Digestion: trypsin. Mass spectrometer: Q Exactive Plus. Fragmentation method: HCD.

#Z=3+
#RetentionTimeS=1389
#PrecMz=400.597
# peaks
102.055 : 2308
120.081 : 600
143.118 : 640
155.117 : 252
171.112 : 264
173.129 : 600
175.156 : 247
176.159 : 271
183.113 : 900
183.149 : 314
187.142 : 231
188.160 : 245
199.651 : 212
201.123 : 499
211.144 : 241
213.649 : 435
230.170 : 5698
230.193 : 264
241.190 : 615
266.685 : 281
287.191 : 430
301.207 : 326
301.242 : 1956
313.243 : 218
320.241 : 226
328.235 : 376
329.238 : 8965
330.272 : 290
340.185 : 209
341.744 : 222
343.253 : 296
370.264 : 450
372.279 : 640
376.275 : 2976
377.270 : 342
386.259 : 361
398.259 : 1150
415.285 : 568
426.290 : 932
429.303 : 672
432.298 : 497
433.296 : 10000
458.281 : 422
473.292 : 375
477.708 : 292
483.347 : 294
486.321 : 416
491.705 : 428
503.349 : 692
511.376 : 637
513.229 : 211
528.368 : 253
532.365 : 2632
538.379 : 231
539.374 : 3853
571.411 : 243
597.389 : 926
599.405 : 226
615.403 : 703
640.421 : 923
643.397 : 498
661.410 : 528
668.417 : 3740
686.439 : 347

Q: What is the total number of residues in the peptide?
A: It contains 7 residues.

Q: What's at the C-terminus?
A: K, lysine.

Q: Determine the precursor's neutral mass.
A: 1198.769 Da, the result of (m/z minus 1.00728) times 3.

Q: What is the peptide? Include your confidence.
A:
1. (tmt)-VPLEVGK(tmt) 0.99

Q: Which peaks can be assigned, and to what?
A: 433.296 is y2; 329.238 is b1; 230.170 is tag ion; 539.374 is b3; 668.417 is b4; 376.275 is y1; 532.365 is y3; 102.055 is E immonium; 301.242 is a1; 426.290 is b2; 640.421 is a4; 511.376 is a3; 415.285 is y2-H2O; 661.410 is y4; 643.397 is y4-H2O; 183.149 is internal PL-CO; 266.685 is y3²⁺; 211.144 is internal PL; 340.185 is internal PLE